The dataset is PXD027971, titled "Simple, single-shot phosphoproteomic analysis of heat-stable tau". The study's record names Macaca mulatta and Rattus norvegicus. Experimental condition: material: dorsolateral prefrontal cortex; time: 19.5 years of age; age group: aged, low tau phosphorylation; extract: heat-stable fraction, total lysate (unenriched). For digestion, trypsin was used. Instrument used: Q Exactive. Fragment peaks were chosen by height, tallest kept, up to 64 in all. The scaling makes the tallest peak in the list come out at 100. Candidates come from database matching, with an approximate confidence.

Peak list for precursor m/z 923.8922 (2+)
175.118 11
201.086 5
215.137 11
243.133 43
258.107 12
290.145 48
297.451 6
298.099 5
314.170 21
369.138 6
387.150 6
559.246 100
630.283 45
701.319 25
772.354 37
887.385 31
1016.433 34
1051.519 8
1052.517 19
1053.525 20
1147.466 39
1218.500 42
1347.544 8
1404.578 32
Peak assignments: y_1 175.118, y_2 290.145, y_5 559.246, y_6 630.283, y_7 701.319, y_8 772.354, y_9 887.385, y_10 1016.433, y_11 1147.466, y_12 1218.500, y_13 1347.544, y_14 1404.578, b_2 243.133, b_3 314.170, a_2 215.137, internal EA 201.086, internal AEG 258.107, internal EAEG 387.150
Best candidate: LEAEGEAMEDAAAPGDDR 99%
PTMs: none
Elemental formula: C73H115N21O33S
Error: +0.6 ppm
Explained intensity: 90%
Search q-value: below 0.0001